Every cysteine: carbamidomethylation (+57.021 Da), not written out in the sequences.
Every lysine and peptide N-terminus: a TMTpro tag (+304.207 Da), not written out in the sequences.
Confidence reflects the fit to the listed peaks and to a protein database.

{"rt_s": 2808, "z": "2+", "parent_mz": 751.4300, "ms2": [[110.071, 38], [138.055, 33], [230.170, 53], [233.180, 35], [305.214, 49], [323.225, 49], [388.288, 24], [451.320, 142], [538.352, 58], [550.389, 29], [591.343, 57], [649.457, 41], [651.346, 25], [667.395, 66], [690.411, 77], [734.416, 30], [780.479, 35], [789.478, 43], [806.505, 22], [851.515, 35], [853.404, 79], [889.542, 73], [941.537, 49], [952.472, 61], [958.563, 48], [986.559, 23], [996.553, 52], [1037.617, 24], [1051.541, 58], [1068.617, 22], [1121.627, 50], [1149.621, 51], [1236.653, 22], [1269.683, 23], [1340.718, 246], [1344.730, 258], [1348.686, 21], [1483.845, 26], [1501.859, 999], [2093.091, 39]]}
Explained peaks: 451.320: y1, 550.389: y2, 649.457: y3, 851.515: y5, 1037.617: y7, 651.346: b3, 853.404: b5, 952.472: b6, 1051.541: b7, 1501.859: precursor, 305.214: cleaved tag
Proposed peptide: CSVSDVVK (confidence 99%)
Modifications: only the fixed ones
Formula: C52[13C]14H114N12[15N]4O20S
Precursor mass error: -0.8 ppm
Cleavages seen: 5 of 7
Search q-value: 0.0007
From protein: [Pyruvate dehydrogenase (acetyl-transferring)] kinase isozyme 2, mitochondrial (Pdk2, Q64536)
Residues: 195-202
Protein's organism: Rattus norvegicus
Measured neutral mass: 1500.845 Da
Order not fixed by the main ion series: S2-V3, S4-D5

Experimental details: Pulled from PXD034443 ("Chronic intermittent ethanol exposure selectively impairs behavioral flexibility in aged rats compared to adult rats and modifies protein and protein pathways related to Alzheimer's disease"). The sample was obtained from Rattus norvegicus. The peptides result from digestion with trypsin. Spectrometer: Q Exactive HF.